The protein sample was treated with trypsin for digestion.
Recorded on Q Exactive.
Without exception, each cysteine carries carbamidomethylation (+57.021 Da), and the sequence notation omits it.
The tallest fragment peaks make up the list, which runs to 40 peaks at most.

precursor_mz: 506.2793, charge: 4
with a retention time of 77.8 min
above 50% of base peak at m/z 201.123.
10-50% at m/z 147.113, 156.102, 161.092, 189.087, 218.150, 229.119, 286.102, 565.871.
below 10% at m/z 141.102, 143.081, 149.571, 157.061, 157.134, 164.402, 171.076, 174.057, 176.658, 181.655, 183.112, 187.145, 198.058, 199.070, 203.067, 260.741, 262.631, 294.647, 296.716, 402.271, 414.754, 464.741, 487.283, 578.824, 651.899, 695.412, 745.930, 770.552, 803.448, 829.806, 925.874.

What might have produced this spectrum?
DITSDTSGDFRKALLALAK
Confidence: confident
Alternatives: none

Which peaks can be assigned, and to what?
147.113 y1
161.092 int(TS-28)
171.076 int(TS-18)
189.087 int(TS)
201.123 a2
203.067 int(SD)
218.150 y2
229.119 b2
402.271 y4
565.871 y10^2
651.899 y12^2
695.412 y13^2
745.930 y14^2
803.448 y15^2

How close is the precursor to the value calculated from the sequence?
theoretical_mz=506.2771; error=+4.3 ppm.